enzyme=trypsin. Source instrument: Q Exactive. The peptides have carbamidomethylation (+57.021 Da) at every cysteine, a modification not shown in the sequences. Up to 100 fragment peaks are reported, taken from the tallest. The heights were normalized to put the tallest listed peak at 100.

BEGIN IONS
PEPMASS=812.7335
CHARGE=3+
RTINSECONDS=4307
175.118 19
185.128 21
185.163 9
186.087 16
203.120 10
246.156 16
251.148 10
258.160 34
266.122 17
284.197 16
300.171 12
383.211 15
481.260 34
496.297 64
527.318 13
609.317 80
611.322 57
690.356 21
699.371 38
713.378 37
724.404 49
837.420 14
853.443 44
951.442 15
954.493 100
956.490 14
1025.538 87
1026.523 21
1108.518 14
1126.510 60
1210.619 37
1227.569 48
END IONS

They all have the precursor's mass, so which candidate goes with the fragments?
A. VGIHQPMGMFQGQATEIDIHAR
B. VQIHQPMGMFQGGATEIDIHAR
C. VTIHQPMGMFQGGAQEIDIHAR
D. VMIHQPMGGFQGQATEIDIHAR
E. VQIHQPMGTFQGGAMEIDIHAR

Select D (VMIHQPMGGFQGQATEIDIHAR).

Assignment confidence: 99%
Ion assignments: 175.118: y1; 186.087: QG internal; 203.120: a2; 246.156: y2; 251.148: IH internal; 266.122: HQ internal; 383.211: y3; 481.260: b4; 496.297: y4; 609.317: b5; 611.322: y5; 724.404: y6; 837.420: b7; 853.443: y7; 951.442: b9; 954.493: y8; 1025.538: y9; 1210.619: y11